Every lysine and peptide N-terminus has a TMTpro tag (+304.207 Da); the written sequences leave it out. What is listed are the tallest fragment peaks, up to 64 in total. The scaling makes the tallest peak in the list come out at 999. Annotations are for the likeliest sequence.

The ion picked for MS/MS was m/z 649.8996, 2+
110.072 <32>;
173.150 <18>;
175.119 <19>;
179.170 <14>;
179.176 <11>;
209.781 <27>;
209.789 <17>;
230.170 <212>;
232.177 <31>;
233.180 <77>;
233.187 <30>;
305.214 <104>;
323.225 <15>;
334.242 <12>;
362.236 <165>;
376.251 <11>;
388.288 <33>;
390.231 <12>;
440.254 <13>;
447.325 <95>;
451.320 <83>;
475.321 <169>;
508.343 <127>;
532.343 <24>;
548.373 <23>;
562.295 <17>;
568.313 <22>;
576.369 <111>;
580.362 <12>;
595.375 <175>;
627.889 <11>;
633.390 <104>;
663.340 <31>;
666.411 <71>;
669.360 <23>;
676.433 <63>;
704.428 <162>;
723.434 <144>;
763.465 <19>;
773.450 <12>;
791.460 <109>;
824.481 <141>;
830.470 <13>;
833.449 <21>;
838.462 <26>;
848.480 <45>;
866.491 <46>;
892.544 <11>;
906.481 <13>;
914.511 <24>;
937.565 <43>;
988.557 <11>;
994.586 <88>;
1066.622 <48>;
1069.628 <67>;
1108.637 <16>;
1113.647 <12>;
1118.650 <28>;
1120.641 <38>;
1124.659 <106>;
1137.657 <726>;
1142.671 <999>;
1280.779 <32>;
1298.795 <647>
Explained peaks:
451.320,y(1) +K
508.343,y(2) +G
595.375,y(3) +S
666.411,y(4) +A
723.434,y(5) +G
824.481,y(6) +T
937.565,y(7) +L
362.236,b(1) +G
475.321,b(2) +L
576.369,b(3) +T
633.390,b(4) +G
704.428,b(5) +A
791.460,b(6) +S
848.480,b(7) +G
773.450,b(6)-H2O
830.470,b(7)-H2O
334.242,a(1)
447.325,a(2)
548.373,a(3)
676.433,a(5)
763.465,a(6)
1298.795,precursor
305.214,intact tag
Best hit: GLTGASGK
Certainty: 0.99
Calculated mass: 1297.7851 Da; Error: -0.3 ppm; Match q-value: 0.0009; Protein: Thiol S-methyltransferase TMT1B (TMT1B, Q6UX53); Protein positions: 64-71; Order taken from the database: none

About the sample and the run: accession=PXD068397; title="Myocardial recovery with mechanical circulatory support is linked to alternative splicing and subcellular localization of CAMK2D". The sample comes from Homo sapiens. Peptides were produced with trypsin as the protease. Measurements were performed with Q Exactive HF-X as the instrument. Where isotope peaks gave a fragment's charge, it was converted to its singly charged m/z.